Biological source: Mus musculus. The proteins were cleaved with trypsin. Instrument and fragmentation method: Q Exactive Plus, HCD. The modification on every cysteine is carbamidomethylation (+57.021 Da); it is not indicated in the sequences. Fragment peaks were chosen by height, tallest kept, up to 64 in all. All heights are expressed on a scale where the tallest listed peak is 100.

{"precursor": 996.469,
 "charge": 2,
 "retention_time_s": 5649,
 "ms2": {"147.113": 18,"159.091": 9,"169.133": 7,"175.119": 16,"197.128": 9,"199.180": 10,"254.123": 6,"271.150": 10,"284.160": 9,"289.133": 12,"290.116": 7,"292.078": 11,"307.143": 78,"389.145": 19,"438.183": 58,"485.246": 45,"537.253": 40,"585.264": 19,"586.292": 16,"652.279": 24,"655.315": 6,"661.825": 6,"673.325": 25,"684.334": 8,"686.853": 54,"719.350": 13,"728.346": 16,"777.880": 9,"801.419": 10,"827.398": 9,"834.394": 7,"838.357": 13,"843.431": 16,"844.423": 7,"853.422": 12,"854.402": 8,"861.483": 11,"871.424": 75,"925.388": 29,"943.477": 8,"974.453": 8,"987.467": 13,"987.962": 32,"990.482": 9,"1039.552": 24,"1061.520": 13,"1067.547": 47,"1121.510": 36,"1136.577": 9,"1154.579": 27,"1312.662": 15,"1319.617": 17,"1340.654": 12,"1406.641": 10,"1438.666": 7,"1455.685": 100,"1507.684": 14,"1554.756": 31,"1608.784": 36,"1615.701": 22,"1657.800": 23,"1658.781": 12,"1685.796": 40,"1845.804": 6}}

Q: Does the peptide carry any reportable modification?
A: Nope.

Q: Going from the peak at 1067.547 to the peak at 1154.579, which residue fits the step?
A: It works out to 87.032, which fits serine (S) (residue mass 87.032).

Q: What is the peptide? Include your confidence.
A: NRVDTSPTPVSWDVMCK, 99%

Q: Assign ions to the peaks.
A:
  1455.69 b13
  307.14 y2
  871.42 b8
  438.18 y3
  1067.55 b10
  485.25 b4
  537.25 y4
  1685.80 b15
  1121.51 y9
  987.96 p-NH3++
  1554.76 b14
  925.39 y7
  1154.58 b11
  673.33 b6
  652.28 y5
  1039.55 a10
  1657.80 a15
  389.15 int(SWD)
  585.26 int(PVSWD)
  147.11 y1
  1319.62 y11
  586.29 b5
  728.35 b13++
  843.43 a8
  1312.66 a12
  1507.68 y13
  838.36 y6
  987.47 p-H2O++
  1340.65 b12
  853.42 b8-H2O
  289.13 y2-H2O
  292.08 int(MC)
  1406.64 y12
  271.15 b2
  159.09 imm W
  1136.58 b11-H2O
  197.13 int(PV)
  777.88 b14++
  284.16 int(PVS)
  854.40 b8-NH3
  684.33 int(PVSWDV)
  169.13 int(PV-CO)
  290.12 y2-NH3
  1438.67 b13-NH3
  834.39 b15-H2O++
  254.12 b2-NH3
  661.83 b12-H2O++
  655.32 b6-H2O

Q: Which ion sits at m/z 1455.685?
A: The identity of the m/z 1455.685 peak is b13: the first 13 residues (NRVDTSPTPVSWD), charge 1+.

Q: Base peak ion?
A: Peak m/z 1455.685 -> b13: the first 13 residues (NRVDTSPTPVSWD), charge 1+.

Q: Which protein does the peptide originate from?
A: NADH dehydrogenase [ubiquinone] 1 beta subcomplex subunit 8, mitochondrial (Ndufb8, Q9D6J5), residues 115 to 131 (not unique: other genes encoding it, 1).